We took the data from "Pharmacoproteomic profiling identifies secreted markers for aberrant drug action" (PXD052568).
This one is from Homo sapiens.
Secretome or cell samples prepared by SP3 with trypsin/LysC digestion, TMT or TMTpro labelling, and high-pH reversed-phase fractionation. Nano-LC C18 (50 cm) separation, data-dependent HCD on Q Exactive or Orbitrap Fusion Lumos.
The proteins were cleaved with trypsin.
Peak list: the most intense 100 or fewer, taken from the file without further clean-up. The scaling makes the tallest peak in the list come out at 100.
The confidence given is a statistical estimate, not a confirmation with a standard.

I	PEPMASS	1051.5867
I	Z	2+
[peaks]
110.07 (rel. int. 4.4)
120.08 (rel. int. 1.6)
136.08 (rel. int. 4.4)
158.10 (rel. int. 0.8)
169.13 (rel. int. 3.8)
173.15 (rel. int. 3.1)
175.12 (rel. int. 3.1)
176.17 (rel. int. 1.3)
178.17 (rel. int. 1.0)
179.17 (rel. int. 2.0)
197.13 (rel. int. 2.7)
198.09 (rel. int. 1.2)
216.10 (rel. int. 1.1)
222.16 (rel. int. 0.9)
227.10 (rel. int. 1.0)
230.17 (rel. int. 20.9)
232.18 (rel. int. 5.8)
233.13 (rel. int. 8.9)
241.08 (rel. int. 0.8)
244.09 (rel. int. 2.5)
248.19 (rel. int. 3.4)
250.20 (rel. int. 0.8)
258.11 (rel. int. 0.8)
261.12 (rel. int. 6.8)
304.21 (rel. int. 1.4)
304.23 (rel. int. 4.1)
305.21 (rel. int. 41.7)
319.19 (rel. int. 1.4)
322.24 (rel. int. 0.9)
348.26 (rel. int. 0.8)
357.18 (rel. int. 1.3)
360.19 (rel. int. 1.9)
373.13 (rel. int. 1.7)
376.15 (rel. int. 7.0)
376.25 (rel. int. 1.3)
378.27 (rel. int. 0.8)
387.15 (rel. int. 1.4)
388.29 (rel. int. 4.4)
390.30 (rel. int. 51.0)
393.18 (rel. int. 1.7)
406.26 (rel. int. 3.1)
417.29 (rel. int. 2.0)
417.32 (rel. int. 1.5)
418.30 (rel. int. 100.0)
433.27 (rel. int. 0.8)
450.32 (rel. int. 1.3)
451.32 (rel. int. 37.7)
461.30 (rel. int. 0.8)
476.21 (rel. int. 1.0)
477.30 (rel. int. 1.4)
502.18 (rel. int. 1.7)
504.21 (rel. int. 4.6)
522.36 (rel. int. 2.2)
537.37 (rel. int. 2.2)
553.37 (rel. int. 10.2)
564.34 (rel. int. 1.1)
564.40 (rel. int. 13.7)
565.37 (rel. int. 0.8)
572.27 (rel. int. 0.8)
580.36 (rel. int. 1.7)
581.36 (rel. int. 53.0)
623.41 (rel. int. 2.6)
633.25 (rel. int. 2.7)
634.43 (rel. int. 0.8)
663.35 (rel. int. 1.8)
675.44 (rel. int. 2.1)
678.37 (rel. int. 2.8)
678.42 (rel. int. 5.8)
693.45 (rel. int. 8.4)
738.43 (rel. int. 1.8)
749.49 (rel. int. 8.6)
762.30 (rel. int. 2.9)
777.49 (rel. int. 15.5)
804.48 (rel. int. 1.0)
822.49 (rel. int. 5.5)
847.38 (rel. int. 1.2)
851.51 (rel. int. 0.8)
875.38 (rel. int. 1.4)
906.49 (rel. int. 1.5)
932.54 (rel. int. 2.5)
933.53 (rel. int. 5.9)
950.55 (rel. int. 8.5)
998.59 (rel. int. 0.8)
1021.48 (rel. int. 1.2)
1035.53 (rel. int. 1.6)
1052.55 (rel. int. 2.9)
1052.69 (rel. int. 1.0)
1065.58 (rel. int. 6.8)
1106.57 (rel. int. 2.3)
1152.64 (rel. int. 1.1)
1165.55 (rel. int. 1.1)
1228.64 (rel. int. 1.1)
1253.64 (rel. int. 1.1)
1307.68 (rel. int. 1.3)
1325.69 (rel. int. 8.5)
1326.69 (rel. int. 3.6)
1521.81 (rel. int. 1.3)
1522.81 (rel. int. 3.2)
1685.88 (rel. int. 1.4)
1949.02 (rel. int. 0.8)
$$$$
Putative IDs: {"[TMTpro]-IYPVPYDQEELK[TMTpro]": 0.99}
Calculated monoisotopic mass: 2101.1593 Da
Precursor mass error: -0.2 ppm
Intensity explained: 79%
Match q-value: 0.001
Measured neutral mass: 2101.159 Da
Order taken from the database: none
Ion assignments: [(451.32, "y1"), (564.40, "y2"), (693.45, "y3"), (822.49, "y4"), (950.55, "y5"), (1065.58, "y6"), (1228.64, "y7"), (1325.69, "y8"), (663.35, "y8^2"), (1521.81, "y10"), (418.30, "b1"), (581.36, "b2"), (678.42, "b3"), (777.49, "b4"), (675.44, "y3-18"), (804.48, "y4-18"), (932.54, "y5-18"), (933.53, "y5-17"), (1307.68, "y8-18"), (390.30, "a1"), (553.37, "a2"), (749.49, "a4"), (169.13, "int(PV-28)"), (197.13, "int(PV)"), (216.10, "int(DQ-28)"), (233.13, "int(YP-28)"), (244.09, "int(DQ)"), (258.11, "int(QE)"), (261.12, "int(YP)"), (360.19, "int(YPV)"), (373.13, "int(DQE)"), (376.15, "int(PYD)"), (387.15, "int(QEE)"), (502.18, "int(DQEE)"), (504.21, "int(PYDQ)"), (572.27, "int(PVPYD)"), (633.25, "int(PYDQE)"), (762.30, "int(PYDQEE)"), (136.08, "imm(Y)"), (305.21, "cleaved tag"), (1326.69, "y8 isotope")]